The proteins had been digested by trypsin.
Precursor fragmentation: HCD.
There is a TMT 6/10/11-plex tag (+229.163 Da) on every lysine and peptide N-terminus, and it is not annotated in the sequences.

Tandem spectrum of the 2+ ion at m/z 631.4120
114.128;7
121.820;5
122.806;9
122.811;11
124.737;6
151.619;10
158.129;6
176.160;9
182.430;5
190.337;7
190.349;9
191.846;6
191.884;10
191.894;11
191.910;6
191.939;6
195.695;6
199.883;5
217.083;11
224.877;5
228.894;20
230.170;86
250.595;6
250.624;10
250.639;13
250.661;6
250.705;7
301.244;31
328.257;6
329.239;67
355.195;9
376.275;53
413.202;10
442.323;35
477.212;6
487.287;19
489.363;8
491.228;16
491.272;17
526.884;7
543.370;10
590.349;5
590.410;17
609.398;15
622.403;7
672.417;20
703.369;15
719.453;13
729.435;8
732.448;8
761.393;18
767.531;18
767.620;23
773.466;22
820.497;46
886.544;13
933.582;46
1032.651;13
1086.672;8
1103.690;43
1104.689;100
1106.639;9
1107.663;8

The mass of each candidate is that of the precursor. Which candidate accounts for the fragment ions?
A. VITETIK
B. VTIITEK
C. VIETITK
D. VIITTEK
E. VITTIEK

Option A: VITETIK. How many b and y ions match? 12 for A, 6 for B, 8 for C, 6 for D and 8 for E.

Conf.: 99%
Assigned peaks:
230.170 whole tag
301.244 a_1+
329.239 b_1+
376.275 y_1+
442.323 b_2+
489.363 y_2+
543.370 b_3+
590.410 y_3+
622.403 prec-H2O++
672.417 b_4+
719.453 y_4+
773.466 b_5+
820.497 y_5+
886.544 b_6+
933.582 y_6+